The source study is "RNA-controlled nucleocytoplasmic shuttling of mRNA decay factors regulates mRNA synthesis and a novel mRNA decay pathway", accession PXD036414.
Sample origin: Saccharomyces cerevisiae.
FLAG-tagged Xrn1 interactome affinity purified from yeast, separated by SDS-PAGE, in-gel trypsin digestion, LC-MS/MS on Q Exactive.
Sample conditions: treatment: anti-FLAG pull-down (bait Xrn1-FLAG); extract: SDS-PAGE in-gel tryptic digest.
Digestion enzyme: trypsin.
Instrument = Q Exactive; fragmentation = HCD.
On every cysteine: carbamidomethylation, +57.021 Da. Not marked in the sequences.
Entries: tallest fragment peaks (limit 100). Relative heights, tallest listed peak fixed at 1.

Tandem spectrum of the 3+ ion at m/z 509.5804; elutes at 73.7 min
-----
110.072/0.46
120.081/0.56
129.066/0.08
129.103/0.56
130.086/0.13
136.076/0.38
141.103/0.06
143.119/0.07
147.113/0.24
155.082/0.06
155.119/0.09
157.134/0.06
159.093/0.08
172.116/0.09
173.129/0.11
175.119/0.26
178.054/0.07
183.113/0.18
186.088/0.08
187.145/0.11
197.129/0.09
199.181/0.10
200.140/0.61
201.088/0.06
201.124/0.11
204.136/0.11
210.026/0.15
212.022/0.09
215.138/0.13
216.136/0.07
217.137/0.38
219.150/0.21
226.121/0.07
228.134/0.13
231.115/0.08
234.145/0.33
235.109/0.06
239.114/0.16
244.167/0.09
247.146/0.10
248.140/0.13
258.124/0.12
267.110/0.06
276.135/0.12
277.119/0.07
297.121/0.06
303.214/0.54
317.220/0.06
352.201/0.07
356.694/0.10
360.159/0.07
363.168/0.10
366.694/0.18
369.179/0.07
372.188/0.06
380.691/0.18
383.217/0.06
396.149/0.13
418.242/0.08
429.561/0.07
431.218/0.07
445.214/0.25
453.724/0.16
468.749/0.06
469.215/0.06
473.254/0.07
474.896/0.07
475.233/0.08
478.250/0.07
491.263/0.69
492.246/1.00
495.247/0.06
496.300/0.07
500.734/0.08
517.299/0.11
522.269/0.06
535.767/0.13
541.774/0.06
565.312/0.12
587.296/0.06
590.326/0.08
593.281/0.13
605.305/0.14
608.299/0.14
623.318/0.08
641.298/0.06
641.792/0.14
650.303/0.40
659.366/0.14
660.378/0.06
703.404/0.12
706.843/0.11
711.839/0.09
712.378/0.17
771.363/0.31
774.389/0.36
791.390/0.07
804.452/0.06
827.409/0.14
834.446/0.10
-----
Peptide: NLNDDKDFFDKR
ID confidence: confident, 99%
Mods: none | Formula: C66H99N19O23 | Monoisotopic mass: 1525.7161 Da | Bond coverage: 11 of 11 | Protein: Protein translocation protein SEC63 (SEC63, P14906) | Position in protein: 539-550 | Species: Saccharomyces cerevisiae | Precursor neutral mass: 1525.719 Da
Fragment annotation:
175.119	y1
303.214	y2
418.242	y3
565.312	y4
712.378	y5
356.694	y5++
827.409	y6
478.250	y7++
535.767	y8++
593.281	y9++
650.303	y10++
706.843	y11++
228.134	b2
641.298	y10-H2O++
641.792	y10-NH3++
200.140	a2
120.081	immonium F